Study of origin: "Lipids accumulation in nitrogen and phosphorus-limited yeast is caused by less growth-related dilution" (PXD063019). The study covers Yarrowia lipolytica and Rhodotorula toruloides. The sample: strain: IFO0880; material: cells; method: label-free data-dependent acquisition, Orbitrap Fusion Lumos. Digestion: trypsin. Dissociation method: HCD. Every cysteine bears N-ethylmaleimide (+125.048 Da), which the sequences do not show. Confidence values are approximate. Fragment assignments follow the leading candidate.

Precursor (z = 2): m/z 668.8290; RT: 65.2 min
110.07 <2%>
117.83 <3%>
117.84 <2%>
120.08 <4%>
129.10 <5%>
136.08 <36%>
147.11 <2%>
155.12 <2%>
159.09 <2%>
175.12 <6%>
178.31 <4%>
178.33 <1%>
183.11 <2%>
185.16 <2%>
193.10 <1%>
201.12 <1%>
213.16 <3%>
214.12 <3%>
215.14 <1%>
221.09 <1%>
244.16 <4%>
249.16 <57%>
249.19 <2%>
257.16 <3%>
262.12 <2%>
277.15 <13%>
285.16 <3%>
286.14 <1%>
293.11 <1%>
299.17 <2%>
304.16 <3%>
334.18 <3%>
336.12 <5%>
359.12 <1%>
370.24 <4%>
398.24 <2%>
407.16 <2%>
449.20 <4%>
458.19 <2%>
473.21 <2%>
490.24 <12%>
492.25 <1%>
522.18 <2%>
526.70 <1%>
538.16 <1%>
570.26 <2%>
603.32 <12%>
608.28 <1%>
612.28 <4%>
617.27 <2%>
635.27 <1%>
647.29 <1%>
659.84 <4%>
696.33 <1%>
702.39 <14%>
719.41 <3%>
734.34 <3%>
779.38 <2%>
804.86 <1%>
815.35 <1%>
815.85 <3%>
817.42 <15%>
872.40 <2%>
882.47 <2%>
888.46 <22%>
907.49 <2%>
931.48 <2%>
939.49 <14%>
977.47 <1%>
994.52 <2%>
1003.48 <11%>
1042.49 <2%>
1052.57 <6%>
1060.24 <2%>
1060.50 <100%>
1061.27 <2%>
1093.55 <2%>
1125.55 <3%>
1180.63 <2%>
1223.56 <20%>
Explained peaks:
y(1) +R 175.12
y(2) +E 304.16
y(3) +W 490.24
y(4) +I 603.32
y(5) +V 702.39
y(6) +D 817.42
y(7) +A 888.46
y(8) +D 1003.48
y(9) +G 1060.50
y(10) +Y 1223.56
y(10)(2+) 612.28
b(2) +LY 277.15
b(3) +G 334.18
b(4) +D 449.20
b(6) +AD 635.27
b(7) +V 734.34
y(3)-NH3 473.21
y(9)-H2O 1042.49
a(2) 249.16
internal VI-CO 185.16
internal YG-CO 193.10
internal VI 213.16
internal YG 221.09
internal ADV 286.14
internal YGD 336.12
internal GDAD 359.12
internal YGDA 407.16
immonium Y 136.08
immonium W 159.09
Peptide: LYGDADVIWER
Match probability: 99%
Other candidates: none
Formula: C61H89N15O19; Monoisotopic mass: 1335.6459 Da; Precursor error: -1.8 ppm; Matched intensity: 74%; Bonds covered: 10 of 10; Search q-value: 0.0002; Order not fixed by the main ion series: none
Probably mixed in: GVGALGYAQYLPK/2 at m/z 668.87, with y(1) 147.11, b(3) 214.12, y(2) 244.16, b(4) 285.16, b(5) 398.24, y(6) 719.41, y(7) 882.47, y(8) 939.49, y(9) 1052.57